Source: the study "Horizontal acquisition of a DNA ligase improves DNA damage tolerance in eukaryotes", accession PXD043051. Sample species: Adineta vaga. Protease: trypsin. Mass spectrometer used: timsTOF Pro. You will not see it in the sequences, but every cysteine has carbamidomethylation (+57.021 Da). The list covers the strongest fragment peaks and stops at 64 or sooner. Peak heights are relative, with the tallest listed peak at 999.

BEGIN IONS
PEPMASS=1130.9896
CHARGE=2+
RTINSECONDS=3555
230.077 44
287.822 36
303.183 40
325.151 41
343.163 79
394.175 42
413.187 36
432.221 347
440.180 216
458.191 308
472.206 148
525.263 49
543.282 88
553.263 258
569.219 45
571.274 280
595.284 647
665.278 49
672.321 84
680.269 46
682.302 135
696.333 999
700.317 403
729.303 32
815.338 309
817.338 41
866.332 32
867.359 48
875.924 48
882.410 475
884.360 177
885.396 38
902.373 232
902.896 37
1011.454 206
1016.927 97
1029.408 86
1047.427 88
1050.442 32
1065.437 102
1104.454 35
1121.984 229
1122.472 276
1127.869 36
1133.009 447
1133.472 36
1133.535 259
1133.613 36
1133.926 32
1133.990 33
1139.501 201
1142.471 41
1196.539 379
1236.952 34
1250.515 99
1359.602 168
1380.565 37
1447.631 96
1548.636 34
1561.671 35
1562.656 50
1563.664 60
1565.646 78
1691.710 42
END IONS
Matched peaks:
  230.08 internal ND
  303.18 y2
  325.15 b3-H2O
  343.16 b3
  432.22 y3
  440.18 b4-H2O
  458.19 b4
  472.21 internal NDLE
  543.28 a5
  553.26 b5-H2O
  571.27 b5
  595.28 y4
  672.32 a6
  682.30 b6-H2O
  696.33 y5
  700.32 b6
  815.34 b7
  882.41 y6
  884.36 b8-H2O
  902.37 b8
  1011.45 y7
  1016.93 y16²⁺
  1047.43 b9-H2O
  1065.44 b9
  1104.45 b10-H2O
  1121.98 precursor-H2O²⁺
  1122.47 b10
  1139.50 y8
  1196.54 y9
  1250.52 b11
  1359.60 y10
  1548.64 b13-NH3
  1561.67 y12
  1565.65 b13
Sequences that fit:
  EVNDLEDSYGQEWTYEQR (99%)
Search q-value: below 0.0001
Residues the ladder does not order: E1-V2, Q17-R18